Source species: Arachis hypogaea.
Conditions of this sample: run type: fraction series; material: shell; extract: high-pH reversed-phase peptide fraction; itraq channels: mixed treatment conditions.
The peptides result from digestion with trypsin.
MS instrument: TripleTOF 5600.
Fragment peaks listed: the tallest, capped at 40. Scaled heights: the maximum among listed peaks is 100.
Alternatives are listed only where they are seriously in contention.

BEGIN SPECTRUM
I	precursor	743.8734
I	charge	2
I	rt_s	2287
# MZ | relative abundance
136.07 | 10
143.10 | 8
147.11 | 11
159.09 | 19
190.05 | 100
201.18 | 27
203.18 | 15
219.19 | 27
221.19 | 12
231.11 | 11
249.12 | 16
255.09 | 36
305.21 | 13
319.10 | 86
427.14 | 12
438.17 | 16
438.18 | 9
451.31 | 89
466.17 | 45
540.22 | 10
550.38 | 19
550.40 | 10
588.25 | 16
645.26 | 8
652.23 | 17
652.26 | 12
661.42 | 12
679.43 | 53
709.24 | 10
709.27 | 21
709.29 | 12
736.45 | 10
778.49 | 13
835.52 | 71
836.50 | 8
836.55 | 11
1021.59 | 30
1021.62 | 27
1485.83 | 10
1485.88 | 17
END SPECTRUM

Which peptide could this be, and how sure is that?
[+42.0106]-M[+15.9949]EFWGVEVK[+304.2054], probability 99%

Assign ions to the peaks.
451.31,y1 +K[+304.2054]
550.38,y2 +V
679.43,y3 +E
778.49,y4 +V
835.52,y5 +G
1021.59,y6 +W
190.05,b1 +[+42.0106]-M[+15.9949]
319.10,b2 +E
466.17,b3 +F
652.23,b4 +W
709.27,b5 +G
661.42,y3-H2O
588.25,b4-CH4SO
438.17,a3
159.09,W immonium
305.21,cleaved tag

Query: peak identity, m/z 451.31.
The annotation at m/z 451.31 is y1, which stands for the last residue (K), charge 1+.